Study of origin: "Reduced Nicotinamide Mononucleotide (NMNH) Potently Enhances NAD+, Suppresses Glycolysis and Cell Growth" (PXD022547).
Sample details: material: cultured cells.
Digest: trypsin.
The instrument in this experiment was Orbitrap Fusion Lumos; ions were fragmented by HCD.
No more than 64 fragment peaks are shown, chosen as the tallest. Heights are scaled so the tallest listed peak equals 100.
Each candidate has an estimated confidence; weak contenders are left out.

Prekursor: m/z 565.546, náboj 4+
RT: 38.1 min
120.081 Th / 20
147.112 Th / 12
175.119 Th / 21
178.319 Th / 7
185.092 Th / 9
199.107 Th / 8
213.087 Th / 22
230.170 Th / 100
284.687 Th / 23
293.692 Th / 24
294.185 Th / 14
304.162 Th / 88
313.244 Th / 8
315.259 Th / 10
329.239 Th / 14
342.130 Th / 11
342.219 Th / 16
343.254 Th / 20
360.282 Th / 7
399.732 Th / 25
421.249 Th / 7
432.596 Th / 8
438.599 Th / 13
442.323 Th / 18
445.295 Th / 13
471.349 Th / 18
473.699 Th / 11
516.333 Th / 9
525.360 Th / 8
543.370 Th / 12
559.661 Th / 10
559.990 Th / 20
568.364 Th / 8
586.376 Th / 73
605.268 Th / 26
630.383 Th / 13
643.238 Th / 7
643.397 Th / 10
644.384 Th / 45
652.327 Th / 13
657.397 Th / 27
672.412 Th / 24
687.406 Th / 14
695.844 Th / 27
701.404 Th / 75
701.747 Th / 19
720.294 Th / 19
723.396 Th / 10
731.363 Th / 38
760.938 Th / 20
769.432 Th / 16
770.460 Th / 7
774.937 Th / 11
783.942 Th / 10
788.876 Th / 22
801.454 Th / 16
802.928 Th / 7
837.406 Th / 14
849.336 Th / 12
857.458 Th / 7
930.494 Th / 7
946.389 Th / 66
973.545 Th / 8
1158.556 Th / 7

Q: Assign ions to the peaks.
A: 175.119 = y1 +R, 304.162 = y2 +E, 605.268 = y4 +WD, 720.294 = y5 +D, 849.336 = y6 +E, 946.389 = y7 +P, 473.699 = y7^2, 652.327 = y8^2 +K[TMT6plex], 695.844 = y9^2 +S, 731.363 = y10^2 +A, 788.876 = y11^2 +D, 837.406 = y12^2 +P, 471.349 = b2 +IK[TMT6plex], 586.376 = b3 +D, 293.692 = b3^2, 342.219 = b4^2 +P, 399.732 = b5^2 +D, 657.397 = b8^2 +ASK[TMT6plex], 438.599 = b8^3, 568.364 = b3-H2O, 284.687 = b3-H2O^2, 185.092 = internal-DP-CO, 213.087 = internal-DP, 342.130 = internal-PED, 445.295 = internal-SK[TMT6plex], 516.333 = internal-ASK[TMT6plex], 643.238 = internal-PEDWD, 230.170 = cleaved tag

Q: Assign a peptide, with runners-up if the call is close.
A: IK[TMT6plex]DPDASK[TMT6plex]PEDWDER
Est. probability: 99%

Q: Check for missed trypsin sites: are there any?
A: The chain stayed uncut after K2, which makes 1.

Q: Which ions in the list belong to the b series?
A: b2, b3, b4, b5 and b8.

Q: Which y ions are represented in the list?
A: y1, y2, y4, y5, y6, y7, y8, y9, y10, y11 and y12.

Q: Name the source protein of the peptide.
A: Calreticulin (CALR, P27797), residues 208 to 222.